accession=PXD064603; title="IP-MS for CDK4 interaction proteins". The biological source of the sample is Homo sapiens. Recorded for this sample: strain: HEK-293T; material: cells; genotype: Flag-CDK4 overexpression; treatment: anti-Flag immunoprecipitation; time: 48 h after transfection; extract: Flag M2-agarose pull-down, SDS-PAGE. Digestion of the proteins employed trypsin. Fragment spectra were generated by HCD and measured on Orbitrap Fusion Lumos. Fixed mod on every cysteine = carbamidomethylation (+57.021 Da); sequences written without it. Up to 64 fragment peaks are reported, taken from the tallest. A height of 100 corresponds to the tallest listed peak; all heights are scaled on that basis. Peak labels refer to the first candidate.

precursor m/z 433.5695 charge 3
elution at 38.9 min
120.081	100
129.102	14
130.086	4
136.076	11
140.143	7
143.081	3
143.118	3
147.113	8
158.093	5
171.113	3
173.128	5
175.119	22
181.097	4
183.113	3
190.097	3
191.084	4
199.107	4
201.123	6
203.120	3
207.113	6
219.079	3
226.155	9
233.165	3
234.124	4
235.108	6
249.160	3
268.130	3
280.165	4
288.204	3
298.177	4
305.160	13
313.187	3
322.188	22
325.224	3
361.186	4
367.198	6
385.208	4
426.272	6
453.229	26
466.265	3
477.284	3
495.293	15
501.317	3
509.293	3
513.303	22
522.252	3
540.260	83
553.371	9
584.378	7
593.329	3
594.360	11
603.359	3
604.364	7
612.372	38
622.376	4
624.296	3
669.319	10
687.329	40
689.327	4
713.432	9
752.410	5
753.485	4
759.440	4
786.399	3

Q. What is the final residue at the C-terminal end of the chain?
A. The residue is arginine (R).

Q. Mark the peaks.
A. 120.081 -> imm(F), 158.093 -> y1-NH3, 171.113 -> internal PT-CO, 173.128 -> internal TV-CO, 175.119 -> y1, 181.097 -> internal PT-H2O, 183.113 -> internal TV-H2O, 191.084 -> internal SM-CO, 199.107 -> internal PT, 201.123 -> internal TV, 207.113 -> internal FS-CO, 219.079 -> internal SM, 226.155 -> b2, 235.108 -> internal FS, 298.177 -> b6-NH3^2+, 305.160 -> y2-NH3, 322.188 -> y2, 385.208 -> internal PTVS, 426.272 -> b4, 453.229 -> y3, 495.293 -> b5-H2O, 513.303 -> b5, 522.252 -> y4-H2O, 540.260 -> y4, 584.378 -> a6, 594.360 -> b6-H2O, 612.372 -> b6, 669.319 -> y5-H2O, 687.329 -> y5, 759.440 -> b7, 786.399 -> y6

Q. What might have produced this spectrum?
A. {"KPTVSVFSMFR": "confident, 99%"}